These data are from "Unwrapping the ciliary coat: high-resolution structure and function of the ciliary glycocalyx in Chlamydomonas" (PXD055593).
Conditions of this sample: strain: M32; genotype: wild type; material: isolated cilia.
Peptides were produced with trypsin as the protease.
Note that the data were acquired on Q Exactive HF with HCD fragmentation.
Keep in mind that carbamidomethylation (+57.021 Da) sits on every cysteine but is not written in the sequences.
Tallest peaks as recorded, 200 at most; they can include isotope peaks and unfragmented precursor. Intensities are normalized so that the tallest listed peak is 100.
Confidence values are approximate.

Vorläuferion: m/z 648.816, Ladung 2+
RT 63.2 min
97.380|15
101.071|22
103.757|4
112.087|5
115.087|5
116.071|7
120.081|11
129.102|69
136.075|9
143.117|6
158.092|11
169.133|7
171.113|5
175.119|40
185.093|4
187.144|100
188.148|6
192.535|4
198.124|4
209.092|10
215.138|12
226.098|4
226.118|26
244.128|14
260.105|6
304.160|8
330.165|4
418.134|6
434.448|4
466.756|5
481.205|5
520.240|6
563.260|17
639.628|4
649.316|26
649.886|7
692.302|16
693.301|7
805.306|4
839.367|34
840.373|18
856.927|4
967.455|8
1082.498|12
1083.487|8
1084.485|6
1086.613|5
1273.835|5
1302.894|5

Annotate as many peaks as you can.
175.119 y1
304.160 y2
563.260 y4
692.302 y5
839.367 y6
967.455 y7
1082.498 y8
215.138 b2
330.165 b3
158.092 y1-NH3
187.144 a2
244.128 int. DK
260.105 int. MQ
520.240 int. DKFE
101.071 imm Q
112.087 imm R-NH3
120.081 imm F
188.148 a2+i
693.301 y5+i
840.373 y6+i

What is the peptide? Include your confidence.
TLDKFEMQER (0.99)

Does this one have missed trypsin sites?
1 left uncut: after K4.

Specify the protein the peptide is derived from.
Phototropin (PHOT, Q8LPD9), residues 434 to 443.